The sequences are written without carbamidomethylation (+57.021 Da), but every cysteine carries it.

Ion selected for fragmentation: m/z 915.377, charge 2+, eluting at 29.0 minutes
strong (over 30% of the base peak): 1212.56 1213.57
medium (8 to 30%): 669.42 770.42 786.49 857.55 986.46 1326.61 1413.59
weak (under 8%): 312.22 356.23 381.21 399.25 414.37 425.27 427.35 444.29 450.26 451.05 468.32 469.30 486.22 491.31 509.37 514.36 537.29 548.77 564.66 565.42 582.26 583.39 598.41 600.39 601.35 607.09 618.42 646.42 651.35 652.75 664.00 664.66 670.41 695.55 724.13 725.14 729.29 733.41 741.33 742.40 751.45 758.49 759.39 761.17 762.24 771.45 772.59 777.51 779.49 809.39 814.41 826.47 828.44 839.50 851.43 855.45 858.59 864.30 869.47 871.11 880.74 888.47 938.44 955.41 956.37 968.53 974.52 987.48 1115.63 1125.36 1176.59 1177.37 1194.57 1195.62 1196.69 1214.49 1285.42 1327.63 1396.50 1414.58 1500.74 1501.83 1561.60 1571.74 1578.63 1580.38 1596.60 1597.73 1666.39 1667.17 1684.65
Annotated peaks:
381.21	y3 +FSK
669.42	y5 +CQ
770.42	y6 +T
857.55	y7 +S
986.46	y8 +E
1115.63	y9 +E
1212.56	y10 +P
1326.61	y11 +N
664.00	y11^2
1413.59	y12 +S
1500.74	y13 +S
1571.74	y14 +A
786.49	y14^2
618.42	b6
1596.60	b14
491.31	y4-H2O
839.50	y7-H2O
968.53	y8-H2O
1194.57	y10-H2O
399.25	b4-H2O
600.39	b6-H2O
826.47	b8-H2O
955.41	b9-H2O
670.41	y5 13C
771.45	y6 13C
858.59	y7 13C
987.48	y8 13C
1213.57	y10 13C
1327.63	y11 13C
1414.58	y12 13C
1501.83	y13 13C
1597.73	b14 13C
Call: EEASSNPEESTCQFSK
Est. probability: 0.99
Elemental formula: C73H112N20O33S
Theoretical neutral mass: 1828.7421 Da
Share of listed intensity explained: 67%
From protein: 60S ribosomal protein L5 (TCDM_07951, V5BHY0)
Taxon: Trypanosoma cruzi
Stretches of unproven order: C12-Q13, S15-K16

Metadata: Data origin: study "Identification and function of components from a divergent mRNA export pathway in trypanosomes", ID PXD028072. Taxonomy: Trypanosoma cruzi Dm28c. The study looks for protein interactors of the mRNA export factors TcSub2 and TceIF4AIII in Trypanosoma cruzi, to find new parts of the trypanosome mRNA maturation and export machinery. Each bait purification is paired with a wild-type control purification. The sample: strain: Dm28c; treatment: pull-down bait TceIF4AIII. The proteins underwent trypsin digestion. The mass spectrometer was LTQ Orbitrap XL ETD. Low-resolution MS/MS; allow 0.5 m/z on fragment masses.